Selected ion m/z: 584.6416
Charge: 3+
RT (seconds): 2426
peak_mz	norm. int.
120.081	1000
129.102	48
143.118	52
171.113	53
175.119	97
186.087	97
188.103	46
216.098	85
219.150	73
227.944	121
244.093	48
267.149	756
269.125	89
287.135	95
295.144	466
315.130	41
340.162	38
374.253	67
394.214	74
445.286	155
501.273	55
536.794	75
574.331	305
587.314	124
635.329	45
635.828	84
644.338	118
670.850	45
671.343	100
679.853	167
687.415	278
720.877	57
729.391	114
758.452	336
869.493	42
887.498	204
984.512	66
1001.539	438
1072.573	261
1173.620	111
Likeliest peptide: FFVANTANEALEAAKR
How sure: firm, 99%
Other possibilities: n/a
Elemental formula: C78H122N22O24 | Calculated monoisotopic mass: 1750.9002 Da | Mass error: +1.6 ppm | Matched intensity: 96% | Bonds covered: 13 of 15 | Species: Heterocephalus glaber | Measured neutral mass: 1750.903 Da
Ion assignments:
175.12,y1
374.25,y3
445.29,y4
574.33,y5
687.42,y6
758.45,y7
887.50,y8
1001.54,y9
501.27,y9^2
1072.57,y10
536.79,y10^2
1173.62,y11
587.31,y11^2
644.34,y12^2
679.85,y13^2
729.39,y14^2
295.14,b2
394.21,b3
869.49,y8-H2O
984.51,y9-NH3
635.33,y12-H2O^2
635.83,y12-NH3^2
670.85,y13-H2O^2
671.34,y13-NH3^2
720.88,y14-NH3^2
267.15,a2
143.12,internal VA-CO
171.11,internal VA
186.09,internal AN
188.10,internal NT-CO
216.10,internal NT
244.09,internal NE
269.13,internal ANT-H2O
287.14,internal ANT
315.13,internal ANE
120.08,imm. F

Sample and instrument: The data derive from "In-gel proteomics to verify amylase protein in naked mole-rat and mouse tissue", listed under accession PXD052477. Species listed for the study: Mus musculus and Heterocephalus glaber. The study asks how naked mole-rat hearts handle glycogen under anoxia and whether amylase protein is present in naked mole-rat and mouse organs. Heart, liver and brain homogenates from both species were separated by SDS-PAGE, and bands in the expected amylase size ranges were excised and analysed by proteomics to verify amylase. The sample: extract: in-gel tryptic digest. The proteins had been digested by trypsin. Run on Orbitrap Exploris 480, fragmented with HCD.